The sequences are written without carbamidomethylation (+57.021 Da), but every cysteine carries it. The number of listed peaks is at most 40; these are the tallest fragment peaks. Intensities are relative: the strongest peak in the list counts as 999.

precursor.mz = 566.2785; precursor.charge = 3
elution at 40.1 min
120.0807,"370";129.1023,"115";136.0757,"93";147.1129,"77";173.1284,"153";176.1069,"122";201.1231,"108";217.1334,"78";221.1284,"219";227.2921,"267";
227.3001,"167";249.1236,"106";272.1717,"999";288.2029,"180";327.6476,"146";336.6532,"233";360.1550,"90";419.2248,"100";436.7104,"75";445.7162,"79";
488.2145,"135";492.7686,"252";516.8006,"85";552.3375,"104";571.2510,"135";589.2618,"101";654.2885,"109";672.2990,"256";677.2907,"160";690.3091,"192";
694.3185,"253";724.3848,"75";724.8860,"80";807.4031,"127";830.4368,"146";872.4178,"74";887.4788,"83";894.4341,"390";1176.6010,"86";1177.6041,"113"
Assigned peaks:
147.1129: y1 +K
419.2248: y4 +GTN
694.3185: y6 +QM[Oxidation]
807.4031: y7 +L
894.4341: y8 +S
360.1550: b3 +PFD
488.2145: b4 +Q
589.2618: b5 +T
690.3091: b6 +T
129.1023: y1-H2O
677.2907: y6-NH3
830.4368: y8-CH4SO
571.2510: b5-H2O
672.2990: b6-H2O
872.4178: b8-H2O
217.1334: a2
120.0807: Imm-F
What it could be:
- PFDQTTISLQM[Oxidation]GTNK: 0.99
PTMs: oxidation on M11; Chemical formula: C72H117N19O26S; Theoretical neutral mass: 1695.8138 Da; Matched intensity: 42%; Bond coverage: 9 of 14; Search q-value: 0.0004; Protein match: Calponin-3 (CNN3, Q15417); Measured neutral mass: 1695.814 Da

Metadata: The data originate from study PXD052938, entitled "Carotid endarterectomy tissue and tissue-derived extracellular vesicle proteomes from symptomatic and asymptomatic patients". The biological material was derived from Homo sapiens. Protease used: trypsin. Peptides were fragmented with HCD and the spectra were recorded on Orbitrap Exploris 480.